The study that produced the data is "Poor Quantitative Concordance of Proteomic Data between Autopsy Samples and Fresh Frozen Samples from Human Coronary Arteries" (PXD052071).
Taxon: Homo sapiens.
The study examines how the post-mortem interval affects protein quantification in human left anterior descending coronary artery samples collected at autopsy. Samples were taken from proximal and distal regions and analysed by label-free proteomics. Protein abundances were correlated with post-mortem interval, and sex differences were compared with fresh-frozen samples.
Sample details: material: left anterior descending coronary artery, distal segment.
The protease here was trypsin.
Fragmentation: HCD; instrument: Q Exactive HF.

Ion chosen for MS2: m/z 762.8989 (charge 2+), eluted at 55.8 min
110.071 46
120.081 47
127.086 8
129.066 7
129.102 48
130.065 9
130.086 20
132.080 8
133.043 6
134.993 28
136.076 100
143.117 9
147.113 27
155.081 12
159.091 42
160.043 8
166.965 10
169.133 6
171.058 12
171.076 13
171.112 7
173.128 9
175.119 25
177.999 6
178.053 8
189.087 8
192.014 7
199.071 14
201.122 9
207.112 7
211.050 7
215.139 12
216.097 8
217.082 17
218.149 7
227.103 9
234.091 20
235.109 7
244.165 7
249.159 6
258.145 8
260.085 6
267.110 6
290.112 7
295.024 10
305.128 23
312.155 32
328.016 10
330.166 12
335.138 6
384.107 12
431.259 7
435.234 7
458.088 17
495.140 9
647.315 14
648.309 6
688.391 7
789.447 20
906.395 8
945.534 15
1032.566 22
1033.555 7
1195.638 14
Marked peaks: 129.102: y1-H2O, 130.086: y1-NH3, 136.076: imm. Y, 147.113: y1, 189.087: a2, 199.071: b2-H2O, 201.122: y2-NH3, 217.082: b2, 218.149: y2, 258.145: internal-GVT, 312.155: b3-H2O, 330.166: b3, 431.259: y4, 688.391: y7, 789.447: y8, 945.534: y10, 1032.566: y11, 1195.638: y12
Candidate: DTIYSGVTSAVNVAK (confidence 0.99)
Mods: none
Formula: C66H109N17O24
Monoisotopic mass: 1523.7831 Da
Precursor error: +0.1 ppm
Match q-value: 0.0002
Precursor neutral mass: 1523.783 Da
Order taken from the database: D1-T2, G6-V7, S9-V11, N12-V13